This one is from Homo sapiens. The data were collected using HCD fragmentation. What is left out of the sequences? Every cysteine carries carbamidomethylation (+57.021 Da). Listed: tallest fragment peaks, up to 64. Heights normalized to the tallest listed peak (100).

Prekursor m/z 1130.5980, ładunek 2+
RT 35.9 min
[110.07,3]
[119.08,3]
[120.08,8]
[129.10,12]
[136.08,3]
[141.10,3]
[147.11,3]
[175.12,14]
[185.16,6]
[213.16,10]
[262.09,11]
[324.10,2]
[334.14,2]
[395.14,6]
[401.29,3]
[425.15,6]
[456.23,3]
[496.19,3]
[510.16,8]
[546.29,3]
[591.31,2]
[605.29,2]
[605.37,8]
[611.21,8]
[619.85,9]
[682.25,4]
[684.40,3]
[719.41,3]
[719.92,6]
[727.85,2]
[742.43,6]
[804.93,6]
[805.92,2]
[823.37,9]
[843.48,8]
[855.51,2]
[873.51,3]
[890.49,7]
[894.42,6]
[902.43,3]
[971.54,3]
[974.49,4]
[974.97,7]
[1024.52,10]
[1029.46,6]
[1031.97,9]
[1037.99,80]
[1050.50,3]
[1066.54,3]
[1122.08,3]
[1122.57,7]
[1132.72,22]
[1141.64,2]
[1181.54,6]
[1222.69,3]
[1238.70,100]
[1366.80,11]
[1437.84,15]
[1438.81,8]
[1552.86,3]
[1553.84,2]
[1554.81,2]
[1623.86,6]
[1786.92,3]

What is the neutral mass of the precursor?
A neutral mass of 2259.181 Da follows from (m/z − 1.00728) × 2.

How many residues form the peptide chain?
The peptide has 20 residues.

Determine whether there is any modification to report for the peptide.
No modifications to list.

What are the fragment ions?
imm H (110.07), imm F (120.08), imm Y (136.08), y1 (175.12), a2 (185.16), b2 (213.16), int. TC (262.09), int. CY (324.10), int. CYA (395.14), y3 (401.29), int. TCY (425.15), b4-H2O (456.23), int. TCYA (496.19), int. CYAD (510.16), y5 (605.37), y11++ (619.85), y13++ (719.41), y6 (742.43), b7 (823.37), y7 (843.48), y8 (971.54), y18++ (1024.52), parent-NH3++ (1122.08), parent-NH3++ 13C (1122.57), y10 (1141.64), y11 (1238.70), y12 (1366.80), y13 (1437.84), y14 (1552.86)

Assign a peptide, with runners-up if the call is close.
1. VITCYADAKPGLQTHGFIIR 99%

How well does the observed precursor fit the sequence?
Theory gives m/z 1130.5990; the error is then -0.9 ppm.

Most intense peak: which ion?
The ion y11 gives the peak at m/z 1238.70; it corresponds to the last 11 residues (PGLQTHGFIIR), charge 1+.

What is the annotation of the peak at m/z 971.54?
The ion observed at m/z 971.54 is y8. It represents the last 8 residues (QTHGFIIR), charge 1+.

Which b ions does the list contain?
b2 and b7.